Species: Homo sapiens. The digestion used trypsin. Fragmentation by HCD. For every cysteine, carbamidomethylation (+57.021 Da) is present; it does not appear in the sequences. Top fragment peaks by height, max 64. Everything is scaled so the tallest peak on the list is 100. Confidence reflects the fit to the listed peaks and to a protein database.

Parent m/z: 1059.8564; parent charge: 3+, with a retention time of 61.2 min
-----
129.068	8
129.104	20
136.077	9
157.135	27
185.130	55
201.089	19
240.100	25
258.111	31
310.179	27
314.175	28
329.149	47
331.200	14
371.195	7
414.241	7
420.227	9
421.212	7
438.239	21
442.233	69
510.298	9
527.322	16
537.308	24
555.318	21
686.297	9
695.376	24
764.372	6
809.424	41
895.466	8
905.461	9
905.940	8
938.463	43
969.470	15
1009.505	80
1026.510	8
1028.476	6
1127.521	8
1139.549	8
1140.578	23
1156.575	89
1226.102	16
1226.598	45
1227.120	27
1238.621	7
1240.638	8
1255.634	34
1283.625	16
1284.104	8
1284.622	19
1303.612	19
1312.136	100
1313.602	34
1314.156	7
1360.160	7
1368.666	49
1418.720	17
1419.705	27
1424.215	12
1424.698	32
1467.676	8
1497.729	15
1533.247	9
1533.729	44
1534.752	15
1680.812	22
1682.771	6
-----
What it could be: {"IAEQLGDGDEVIEKFDYVFAENGTVQYK": 0.99}
Elemental formula: C143H213N33O49; Calculated monoisotopic mass: 3176.5190 Da; Error: +8.9 ppm; Bonds covered: 21 of 27; Source protein: Phosphomannomutase 1 (PMM1, Q92871); Location: 59-86; Residues whose order the peaks leave open: I1-A2, G8-E10, E13-K14, G23-T24, Y27-K28
Fragment annotation:
y1-H2O: 129.104
imm(Y): 136.077
a2: 157.135
b2: 185.130
int(AE): 201.089
int(EQ-H2O): 240.100
int(EQ): 258.111
y2: 310.179
b3: 314.175
int(AEQ): 329.149
int(EQL): 371.195
a4: 414.241
y3-H2O: 420.227
y3-NH3: 421.212
y3: 438.239
b4: 442.233
a5: 527.322
y4: 537.308
b5: 555.318
y6: 695.376
y7: 809.424
y8: 938.463
y16^2: 969.470
y9: 1009.505
b10: 1028.476
b11: 1127.521
y10-NH3: 1139.549
y10: 1156.575
y21^2: 1226.102
y21^2 13C: 1226.598
y11-NH3: 1238.621
b12: 1240.638
y11: 1255.634
y22^2: 1283.625
y23-NH3^2: 1303.612
y23^2: 1312.136
y24-NH3^2: 1360.160
y24^2: 1368.666
y12: 1418.720
y13: 1533.729
y14: 1680.812